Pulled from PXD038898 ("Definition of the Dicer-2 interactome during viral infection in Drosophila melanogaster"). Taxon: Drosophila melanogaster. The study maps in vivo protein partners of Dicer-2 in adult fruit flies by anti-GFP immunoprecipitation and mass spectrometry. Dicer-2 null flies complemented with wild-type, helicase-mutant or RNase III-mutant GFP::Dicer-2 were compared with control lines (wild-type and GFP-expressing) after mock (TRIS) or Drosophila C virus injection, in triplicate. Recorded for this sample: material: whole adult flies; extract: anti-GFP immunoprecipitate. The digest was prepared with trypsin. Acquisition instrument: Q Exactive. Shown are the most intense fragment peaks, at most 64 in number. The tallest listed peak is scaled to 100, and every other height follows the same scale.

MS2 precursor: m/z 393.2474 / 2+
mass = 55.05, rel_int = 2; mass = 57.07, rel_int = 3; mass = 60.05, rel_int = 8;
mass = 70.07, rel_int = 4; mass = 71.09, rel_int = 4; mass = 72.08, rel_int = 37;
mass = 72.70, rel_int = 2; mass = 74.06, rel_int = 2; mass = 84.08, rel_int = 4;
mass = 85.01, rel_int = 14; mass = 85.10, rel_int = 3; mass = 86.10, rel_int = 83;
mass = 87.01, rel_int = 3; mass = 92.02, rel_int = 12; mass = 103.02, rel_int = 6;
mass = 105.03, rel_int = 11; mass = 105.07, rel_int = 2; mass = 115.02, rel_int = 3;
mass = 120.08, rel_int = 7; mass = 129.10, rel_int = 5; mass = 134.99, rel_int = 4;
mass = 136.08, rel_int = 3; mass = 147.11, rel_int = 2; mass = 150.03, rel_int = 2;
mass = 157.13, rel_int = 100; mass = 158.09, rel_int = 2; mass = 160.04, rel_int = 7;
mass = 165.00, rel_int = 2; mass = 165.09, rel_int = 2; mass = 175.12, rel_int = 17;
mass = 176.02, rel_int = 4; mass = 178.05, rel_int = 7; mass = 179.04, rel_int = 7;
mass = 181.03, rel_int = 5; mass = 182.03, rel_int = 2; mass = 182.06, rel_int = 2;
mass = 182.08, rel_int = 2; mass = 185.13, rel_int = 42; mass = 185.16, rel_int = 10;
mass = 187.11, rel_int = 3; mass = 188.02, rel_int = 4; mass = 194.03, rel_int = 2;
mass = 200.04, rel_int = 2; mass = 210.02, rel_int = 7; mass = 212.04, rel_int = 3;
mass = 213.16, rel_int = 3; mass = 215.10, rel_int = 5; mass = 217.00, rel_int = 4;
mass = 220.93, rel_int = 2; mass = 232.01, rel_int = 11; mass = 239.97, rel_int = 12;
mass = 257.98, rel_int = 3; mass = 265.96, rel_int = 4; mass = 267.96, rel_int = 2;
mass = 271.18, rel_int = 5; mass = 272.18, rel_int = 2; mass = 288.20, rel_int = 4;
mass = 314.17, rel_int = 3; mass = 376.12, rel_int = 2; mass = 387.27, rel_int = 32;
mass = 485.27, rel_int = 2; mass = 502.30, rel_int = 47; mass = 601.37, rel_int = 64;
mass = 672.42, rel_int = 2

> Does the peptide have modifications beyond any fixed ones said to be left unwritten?
Modifications to report: none.

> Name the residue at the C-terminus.
That is arginine (R).

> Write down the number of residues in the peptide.
The peptide has 7 residues.

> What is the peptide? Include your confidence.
{"ALVDVLR": "almost certain, 99%"}

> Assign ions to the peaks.
Imm-V 72.08; Imm-L/I 86.10; a2 157.13; y1-NH3 158.09; y1 175.12; b2 185.13; internal-LV-CO 185.16; internal-VD-CO 187.11; internal-LV 213.16; internal-VD 215.10; y2-NH3 271.18; y2 288.20; internal-VDV 314.17; y3 387.27; y4-NH3 485.27; y4 502.30; y5 601.37

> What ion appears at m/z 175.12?
m/z 175.12 is labelled y1, which refers to the last residue (R), charge 1+.

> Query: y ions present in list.
y1, y2, y3, y4 and y5.

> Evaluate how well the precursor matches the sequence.
The calculated m/z equals 393.2476; accordingly, the error equals -0.6 ppm.

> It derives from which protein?
ATP-dependent RNA helicase p62 (Rm62, P19109), residues 644 to 650.